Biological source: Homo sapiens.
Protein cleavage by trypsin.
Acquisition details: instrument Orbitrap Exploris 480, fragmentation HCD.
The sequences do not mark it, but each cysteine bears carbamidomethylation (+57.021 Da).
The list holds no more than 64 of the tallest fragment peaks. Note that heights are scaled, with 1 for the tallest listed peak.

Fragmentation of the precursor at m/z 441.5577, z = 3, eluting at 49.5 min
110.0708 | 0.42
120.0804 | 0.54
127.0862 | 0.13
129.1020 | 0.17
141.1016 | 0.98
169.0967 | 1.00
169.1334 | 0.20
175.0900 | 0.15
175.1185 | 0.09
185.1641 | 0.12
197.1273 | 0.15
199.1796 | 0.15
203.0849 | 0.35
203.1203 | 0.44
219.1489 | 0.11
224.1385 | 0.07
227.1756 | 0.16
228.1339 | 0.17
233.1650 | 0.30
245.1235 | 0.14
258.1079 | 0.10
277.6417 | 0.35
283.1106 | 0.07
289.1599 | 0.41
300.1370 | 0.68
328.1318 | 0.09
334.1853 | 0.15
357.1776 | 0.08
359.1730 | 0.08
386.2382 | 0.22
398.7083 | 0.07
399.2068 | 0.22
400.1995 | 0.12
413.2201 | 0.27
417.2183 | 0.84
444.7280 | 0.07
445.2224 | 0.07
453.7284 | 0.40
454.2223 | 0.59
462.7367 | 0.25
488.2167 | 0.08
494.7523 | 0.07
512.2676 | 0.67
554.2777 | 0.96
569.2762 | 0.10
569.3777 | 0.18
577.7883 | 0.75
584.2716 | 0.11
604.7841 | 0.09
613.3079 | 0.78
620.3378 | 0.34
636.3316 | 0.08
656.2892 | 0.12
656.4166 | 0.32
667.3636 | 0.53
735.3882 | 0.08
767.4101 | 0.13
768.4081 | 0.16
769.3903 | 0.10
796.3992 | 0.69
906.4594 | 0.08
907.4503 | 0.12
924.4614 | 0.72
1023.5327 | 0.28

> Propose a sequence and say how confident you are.
PAMVQELHQGGR (very strong)

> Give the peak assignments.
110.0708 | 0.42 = H immonium
120.0804 | 0.54 = ?
127.0862 | 0.13 = ?
129.1020 | 0.17 = ?
141.1016 | 0.98 = a2
169.0967 | 1.00 = b2
169.1334 | 0.20 = ?
175.0900 | 0.15 = internal AM-CO
175.1185 | 0.09 = y1
185.1641 | 0.12 = ?
197.1273 | 0.15 = ?
199.1796 | 0.15 = ?
203.0849 | 0.35 = internal AM
203.1203 | 0.44 = ?
219.1489 | 0.11 = ?
224.1385 | 0.07 = ?
227.1756 | 0.16 = ?
228.1339 | 0.17 = internal VQ
233.1650 | 0.30 = ?
245.1235 | 0.14 = ?
258.1079 | 0.10 = internal QE
277.6417 | 0.35 = y5++
283.1106 | 0.07 = ?
289.1599 | 0.41 = y3
300.1370 | 0.68 = b3
328.1318 | 0.09 = ?
334.1853 | 0.15 = y6++
357.1776 | 0.08 = internal VQE
359.1730 | 0.08 = internal MVQ
386.2382 | 0.22 = ?
398.7083 | 0.07 = y7++
399.2068 | 0.22 = b4
400.1995 | 0.12 = ?
413.2201 | 0.27 = ?
417.2183 | 0.84 = y4
444.7280 | 0.07 = b8-H2O++
445.2224 | 0.07 = ?
453.7284 | 0.40 = b8++
454.2223 | 0.59 = y8-NH3++
462.7367 | 0.25 = y8++
488.2167 | 0.08 = internal MVQE
494.7523 | 0.07 = ?
512.2676 | 0.67 = y9++
554.2777 | 0.96 = y5
569.2762 | 0.10 = y10-NH3++
569.3777 | 0.18 = ?
577.7883 | 0.75 = y10++
584.2716 | 0.11 = ?
604.7841 | 0.09 = ?
613.3079 | 0.78 = y11++
620.3378 | 0.34 = ?
636.3316 | 0.08 = ?
656.2892 | 0.12 = ?
656.4166 | 0.32 = ?
667.3636 | 0.53 = y6
735.3882 | 0.08 = ?
767.4101 | 0.13 = ?
768.4081 | 0.16 = ?
769.3903 | 0.10 = b7
796.3992 | 0.69 = y7
906.4594 | 0.08 = b8
907.4503 | 0.12 = ?
924.4614 | 0.72 = y8
1023.5327 | 0.28 = y9

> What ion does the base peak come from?
m/z 169.0967 corresponds to b2, i.e. the first 2 residues (PA), charge 1+.

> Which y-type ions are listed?
y1, y3, y4, y5, y6, y7, y8, y9, y10 and y11.

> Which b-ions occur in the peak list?
b2, b3, b4, b7 and b8.

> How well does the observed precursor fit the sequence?
The calculated value is m/z 441.5593, and the resulting error is -3.6 ppm.